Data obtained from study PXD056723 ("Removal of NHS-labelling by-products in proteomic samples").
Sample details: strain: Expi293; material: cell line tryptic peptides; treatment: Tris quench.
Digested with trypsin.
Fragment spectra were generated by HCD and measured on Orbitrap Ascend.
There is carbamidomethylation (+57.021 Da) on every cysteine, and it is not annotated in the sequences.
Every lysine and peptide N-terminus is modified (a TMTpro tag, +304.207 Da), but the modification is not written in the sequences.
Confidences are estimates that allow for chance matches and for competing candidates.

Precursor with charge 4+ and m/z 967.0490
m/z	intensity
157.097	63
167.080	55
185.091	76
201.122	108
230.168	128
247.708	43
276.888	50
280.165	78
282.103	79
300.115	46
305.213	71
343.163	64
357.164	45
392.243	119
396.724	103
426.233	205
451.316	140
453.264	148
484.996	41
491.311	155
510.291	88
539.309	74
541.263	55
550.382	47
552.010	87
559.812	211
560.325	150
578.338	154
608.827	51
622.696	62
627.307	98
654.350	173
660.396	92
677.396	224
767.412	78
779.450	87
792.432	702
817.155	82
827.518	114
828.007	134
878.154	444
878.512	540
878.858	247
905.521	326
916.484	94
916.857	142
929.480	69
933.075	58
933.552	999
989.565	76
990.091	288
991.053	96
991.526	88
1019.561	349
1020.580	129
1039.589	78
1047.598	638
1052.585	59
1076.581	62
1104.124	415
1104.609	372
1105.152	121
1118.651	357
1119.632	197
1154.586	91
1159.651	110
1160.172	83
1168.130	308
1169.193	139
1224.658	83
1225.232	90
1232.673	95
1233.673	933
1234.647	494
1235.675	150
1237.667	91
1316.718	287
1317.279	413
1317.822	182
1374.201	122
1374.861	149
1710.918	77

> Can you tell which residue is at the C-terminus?
It is lysine (K).

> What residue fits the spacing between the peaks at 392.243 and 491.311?
Difference 99.068, in line with valine (V) (residue mass 99.068).

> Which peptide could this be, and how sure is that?
1) SVSVDLNVDPSLQIDIPDALSERDKVK (confidence 90%)

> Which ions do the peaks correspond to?
  300.12 int. DPS
  305.21 tag ion
  392.24 b1
  426.23 int. PSLQ
  451.32 y1
  491.31 b2
  550.38 y2
  552.01 y9³⁺
  560.33 b3-H2O
  578.34 b3
  622.70 y11³⁺
  660.40 y12³⁺
  792.43 b5
  827.52 y9²⁺
  878.15 y18³⁺
  905.52 b6
  933.55 y11²⁺
  990.09 y12²⁺
  1019.56 b7
  1047.60 y13²⁺
  1104.12 y14²⁺
  1118.65 b8
  1159.65 y15-NH3²⁺
  1233.67 b9

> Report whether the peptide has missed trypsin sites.
The missed-cleavage count is 2, with no cut after R23 and K25.